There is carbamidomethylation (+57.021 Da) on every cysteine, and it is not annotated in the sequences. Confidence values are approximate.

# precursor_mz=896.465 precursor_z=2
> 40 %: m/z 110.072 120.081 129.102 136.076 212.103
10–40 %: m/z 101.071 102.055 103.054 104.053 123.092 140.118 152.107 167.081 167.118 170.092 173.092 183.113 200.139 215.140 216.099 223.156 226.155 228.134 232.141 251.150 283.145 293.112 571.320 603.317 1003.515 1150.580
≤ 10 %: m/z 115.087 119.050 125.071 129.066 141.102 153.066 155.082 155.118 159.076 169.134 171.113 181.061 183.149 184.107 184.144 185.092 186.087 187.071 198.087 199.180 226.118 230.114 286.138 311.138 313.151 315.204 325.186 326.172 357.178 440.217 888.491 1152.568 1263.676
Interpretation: ATGLDALFDATIKEMK(+68.03)
Assignment confidence: moderate, 65%
Competing matches: ATGLDALFDATIK(+68.03)EMK (very weak, 35%)
From protein: Phosphopentomutase (deoB, P0A6K8); Location: 275-290; Observed mass: 1790.915 Da
Marked peaks for the leading candidate:
  102.055 immonium E
  104.053 immonium M
  120.081 immonium F
  155.082 b_2-H2O
  173.092 b_2
  212.103 b_3-H2O
  215.140 y_1
  230.114 b_3
  286.138 internal-GLD
  325.186 b_4-H2O
  357.178 internal-GLDA
  440.217 b_5-H2O
  603.317 y_4
  888.491 y_7
  1003.515 y_8
  1150.580 y_9
  1263.676 y_10

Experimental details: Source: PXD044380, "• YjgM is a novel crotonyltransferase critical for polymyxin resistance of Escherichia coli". Source species: Escherichia coli. Sample conditions: material: whole-cell protein; genotype: wild type; extract: crotonyl-lysine peptide enrichment. Digestion: trypsin. MS instrument: Q Exactive | fragmentation: HCD.